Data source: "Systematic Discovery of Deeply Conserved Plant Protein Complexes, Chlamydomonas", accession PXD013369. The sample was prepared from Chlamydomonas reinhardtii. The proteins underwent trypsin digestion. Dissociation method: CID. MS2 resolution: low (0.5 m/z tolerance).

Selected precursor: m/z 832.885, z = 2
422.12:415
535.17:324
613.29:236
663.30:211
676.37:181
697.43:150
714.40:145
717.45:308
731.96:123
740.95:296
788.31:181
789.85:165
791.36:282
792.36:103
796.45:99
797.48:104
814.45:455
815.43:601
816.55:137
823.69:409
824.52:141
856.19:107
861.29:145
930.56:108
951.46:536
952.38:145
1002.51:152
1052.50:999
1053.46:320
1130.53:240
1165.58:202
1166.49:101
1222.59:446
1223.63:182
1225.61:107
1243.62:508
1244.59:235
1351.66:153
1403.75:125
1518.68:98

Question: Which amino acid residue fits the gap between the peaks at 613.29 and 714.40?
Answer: The gap is 101.11, which matches threonine (T), residue mass 101.05.

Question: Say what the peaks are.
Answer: 422.12 is y3 | 535.17 is y4 | 663.30 is y5 | 791.36 is y6 | 951.46 is y7 | 1052.50 is y8 | 1165.58 is y9 | 1222.59 is y10 | 1351.66 is y11 | 676.37 is y11^2 | 740.95 is y12^2 | 797.48 is y13^2 | 613.29 is b6 | 714.40 is b7 | 1002.51 is b9 | 1130.53 is b10 | 1243.62 is b11 | 1403.75 is b12 | 1518.68 is b13 | 731.96 is y12-H2O^2 | 1225.61 is b11-H2O | 823.69 is prec-H2O^2 | 792.36 is y6 isotope | 952.38 is y7 isotope | 1053.46 is y8 isotope | 1166.49 is y9 isotope | 1223.63 is y10 isotope | 1244.59 is b11 isotope

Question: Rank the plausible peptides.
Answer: {"ALEEGLTC(cam)QQIC(cam)DK": "near certain"}

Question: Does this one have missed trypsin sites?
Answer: No site was missed.

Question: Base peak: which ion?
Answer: Identity of m/z 1052.50: y8 - the last 8 residues (TCQQICDK), charge 1+.